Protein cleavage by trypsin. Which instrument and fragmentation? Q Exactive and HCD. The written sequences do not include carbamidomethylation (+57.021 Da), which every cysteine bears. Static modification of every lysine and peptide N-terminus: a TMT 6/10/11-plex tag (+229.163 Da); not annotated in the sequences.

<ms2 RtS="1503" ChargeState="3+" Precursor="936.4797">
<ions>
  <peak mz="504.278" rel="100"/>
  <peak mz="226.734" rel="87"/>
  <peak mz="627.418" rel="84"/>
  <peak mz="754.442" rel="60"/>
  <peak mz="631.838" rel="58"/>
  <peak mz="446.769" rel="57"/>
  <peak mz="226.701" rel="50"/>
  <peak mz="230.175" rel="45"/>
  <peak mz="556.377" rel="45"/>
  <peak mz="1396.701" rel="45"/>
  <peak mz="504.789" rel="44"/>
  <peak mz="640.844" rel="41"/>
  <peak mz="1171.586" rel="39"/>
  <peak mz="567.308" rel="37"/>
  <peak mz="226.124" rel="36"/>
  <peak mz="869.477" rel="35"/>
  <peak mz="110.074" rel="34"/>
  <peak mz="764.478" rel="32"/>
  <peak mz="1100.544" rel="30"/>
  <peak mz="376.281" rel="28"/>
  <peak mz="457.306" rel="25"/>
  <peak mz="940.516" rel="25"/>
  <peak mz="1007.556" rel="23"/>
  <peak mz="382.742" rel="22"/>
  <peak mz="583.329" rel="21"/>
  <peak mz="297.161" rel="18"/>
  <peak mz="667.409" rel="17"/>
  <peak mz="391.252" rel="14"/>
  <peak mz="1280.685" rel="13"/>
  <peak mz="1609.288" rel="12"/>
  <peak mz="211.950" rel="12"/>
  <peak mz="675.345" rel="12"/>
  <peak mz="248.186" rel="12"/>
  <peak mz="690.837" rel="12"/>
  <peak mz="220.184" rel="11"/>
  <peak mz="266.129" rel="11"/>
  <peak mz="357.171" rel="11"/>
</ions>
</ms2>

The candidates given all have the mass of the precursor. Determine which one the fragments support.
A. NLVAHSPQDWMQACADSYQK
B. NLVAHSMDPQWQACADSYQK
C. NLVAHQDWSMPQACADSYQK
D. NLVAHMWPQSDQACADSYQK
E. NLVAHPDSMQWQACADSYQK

Answer: C
b and y ions matched: 12 for A, 12 for B, 17 for C, 12 for D and 12 for E.

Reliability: 99%
Explained peaks: y1 at 376.281; y3 at 667.409; y4 at 754.442; y5 at 869.477; y6 at 940.516; y7 at 1100.544; y8 at 1171.586; y10 at 1396.701; b2 at 457.306; b3 at 556.377; b4 at 627.418; b5 at 764.478; b5²⁺ at 382.742; b6²⁺ at 446.769; b7 at 1007.556; b9 at 1280.685; b9²⁺ at 640.844; b9-H2O²⁺ at 631.838; int PQ at 226.124; int HQ at 266.129; int PQA at 297.161; int MPQ at 357.171; immonium H at 110.074; whole tag at 230.175